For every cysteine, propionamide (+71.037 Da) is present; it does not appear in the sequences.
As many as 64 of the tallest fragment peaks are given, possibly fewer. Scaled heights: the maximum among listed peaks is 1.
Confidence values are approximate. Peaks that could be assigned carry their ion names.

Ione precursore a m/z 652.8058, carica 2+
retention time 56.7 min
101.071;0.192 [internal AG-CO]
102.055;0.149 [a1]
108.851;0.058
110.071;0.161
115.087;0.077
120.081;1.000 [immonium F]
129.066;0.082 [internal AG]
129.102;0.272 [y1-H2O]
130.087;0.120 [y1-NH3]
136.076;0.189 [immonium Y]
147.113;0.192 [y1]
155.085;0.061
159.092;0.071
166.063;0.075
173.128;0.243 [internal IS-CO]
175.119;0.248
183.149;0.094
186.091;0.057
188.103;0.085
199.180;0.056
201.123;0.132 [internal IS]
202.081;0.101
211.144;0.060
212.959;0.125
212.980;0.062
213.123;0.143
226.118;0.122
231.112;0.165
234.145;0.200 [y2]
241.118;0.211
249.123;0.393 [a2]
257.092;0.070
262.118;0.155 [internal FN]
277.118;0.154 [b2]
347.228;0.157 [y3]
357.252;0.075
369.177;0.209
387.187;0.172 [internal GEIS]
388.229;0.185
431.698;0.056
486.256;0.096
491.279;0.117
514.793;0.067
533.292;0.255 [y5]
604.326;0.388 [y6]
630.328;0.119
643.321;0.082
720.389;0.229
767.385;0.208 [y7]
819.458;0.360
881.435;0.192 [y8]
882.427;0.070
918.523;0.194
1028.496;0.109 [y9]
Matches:
1) EFFNYAGEISK, probability 0.90
Chemical formula: C61H85N13O19
Calculated monoisotopic mass: 1303.6085 Da
Explained intensity: 56%
Bonds covered: 8 of 10
From protein: NAD-capped RNA hydrolase NUDT12 (NUDT12, Q29RH3)
Location: 190-200

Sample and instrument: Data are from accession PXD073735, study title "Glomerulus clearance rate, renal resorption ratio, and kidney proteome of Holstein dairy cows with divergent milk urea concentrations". Material from Bos taurus was analysed. Proteolytic enzyme: trypsin. Instrument for these spectra: Q Exactive HF.